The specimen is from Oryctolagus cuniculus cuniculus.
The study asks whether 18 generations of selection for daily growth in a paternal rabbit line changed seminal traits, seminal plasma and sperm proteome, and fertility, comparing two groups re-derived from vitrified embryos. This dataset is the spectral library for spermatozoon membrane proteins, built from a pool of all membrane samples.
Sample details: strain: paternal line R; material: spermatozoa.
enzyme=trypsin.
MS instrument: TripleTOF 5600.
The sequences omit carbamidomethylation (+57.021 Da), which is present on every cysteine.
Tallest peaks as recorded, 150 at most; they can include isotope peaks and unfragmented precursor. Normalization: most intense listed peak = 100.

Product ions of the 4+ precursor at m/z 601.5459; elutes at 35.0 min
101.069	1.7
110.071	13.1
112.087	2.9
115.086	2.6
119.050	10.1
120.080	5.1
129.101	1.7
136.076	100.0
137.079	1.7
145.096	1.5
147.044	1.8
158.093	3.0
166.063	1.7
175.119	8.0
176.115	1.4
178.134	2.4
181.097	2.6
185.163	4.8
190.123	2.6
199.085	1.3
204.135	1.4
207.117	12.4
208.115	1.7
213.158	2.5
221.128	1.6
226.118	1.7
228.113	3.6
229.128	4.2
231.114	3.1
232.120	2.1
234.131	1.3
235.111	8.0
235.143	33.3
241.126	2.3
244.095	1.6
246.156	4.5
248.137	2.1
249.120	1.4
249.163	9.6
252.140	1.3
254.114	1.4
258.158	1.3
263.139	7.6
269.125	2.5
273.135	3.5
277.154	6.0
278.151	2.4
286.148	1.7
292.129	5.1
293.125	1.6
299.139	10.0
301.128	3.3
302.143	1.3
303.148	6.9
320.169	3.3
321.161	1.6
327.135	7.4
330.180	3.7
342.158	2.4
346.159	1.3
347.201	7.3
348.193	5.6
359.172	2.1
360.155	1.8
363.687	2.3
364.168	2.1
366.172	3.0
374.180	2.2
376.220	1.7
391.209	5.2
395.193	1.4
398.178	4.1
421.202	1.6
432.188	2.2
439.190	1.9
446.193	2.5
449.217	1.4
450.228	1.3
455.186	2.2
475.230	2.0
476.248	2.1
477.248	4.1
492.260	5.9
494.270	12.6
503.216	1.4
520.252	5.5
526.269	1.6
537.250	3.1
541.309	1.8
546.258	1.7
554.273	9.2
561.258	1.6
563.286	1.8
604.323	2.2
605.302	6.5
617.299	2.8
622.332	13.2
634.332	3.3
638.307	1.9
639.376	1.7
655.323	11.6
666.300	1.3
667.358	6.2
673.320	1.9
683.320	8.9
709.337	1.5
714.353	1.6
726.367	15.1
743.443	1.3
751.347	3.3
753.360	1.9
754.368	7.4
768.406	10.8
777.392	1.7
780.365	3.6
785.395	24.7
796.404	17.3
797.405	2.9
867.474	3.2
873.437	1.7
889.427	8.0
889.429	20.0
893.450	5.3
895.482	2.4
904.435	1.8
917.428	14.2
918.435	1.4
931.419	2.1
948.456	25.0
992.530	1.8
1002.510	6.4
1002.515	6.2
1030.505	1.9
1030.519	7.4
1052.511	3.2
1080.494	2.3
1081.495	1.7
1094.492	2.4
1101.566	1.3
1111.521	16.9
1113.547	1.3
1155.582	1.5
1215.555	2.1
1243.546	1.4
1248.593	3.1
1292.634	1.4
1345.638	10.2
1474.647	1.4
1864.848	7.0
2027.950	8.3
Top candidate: YVIYAYREPHYYYQFTAR (confidence 99%)
Elemental formula: C117H155N27O29; Calculated monoisotopic mass: 2402.1484 Da; Mass error: +2.5 ppm; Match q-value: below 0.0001; Protein: Zona pellucida binding protein (ZPBP, A0A5F9DF03); Residues: 160-177; Taxon: Oryctolagus cuniculus; Order not fixed by the main ion series: Y1-V2, Y4-E8
Annotated peaks:
- 101.07: Imm-Q
- 110.07: Imm-H
- 112.09: Imm-R-NH3
- 120.08: Imm-F
- 136.08: Imm-Y
- 137.08: Imm-Y iso1
- 158.09: y1-NH3
- 175.12: y1
- 185.16: int. VI-CO
- 213.16: int. VI
- 229.13: y2-NH3
- 235.14: a2
- 246.16: y2
- 263.14: b2
- 273.14: int. HY-CO
- 277.15: int. IY
- 292.13: int. YQ
- 299.14: int. YY-CO
- 301.13: int. HY
- 320.17: int. YR
- 327.14: int. YY
- 330.18: y3-NH3
- 347.20: y3
- 348.19: int. IYA
- 376.22: b3
- 391.21: int. AYR
- 449.22: y10+++
- 477.25: y4-NH3
- 494.27: y4
- 520.25: int. AYRE
- 554.27: int. YAYR
- 604.32: y5-H2O
- 605.30: y5-NH3
- 622.33: y5
- 638.31: b10-NH3++
- 673.32: y10++
- 714.35: y16+++
- 785.40: y6
- 948.46: y7
- 1094.49: y8-NH3
- 1111.52: y8
- 1155.58: b9
- 1248.59: y9
- 1292.63: b10
- 1345.64: y10
- 2027.95: y15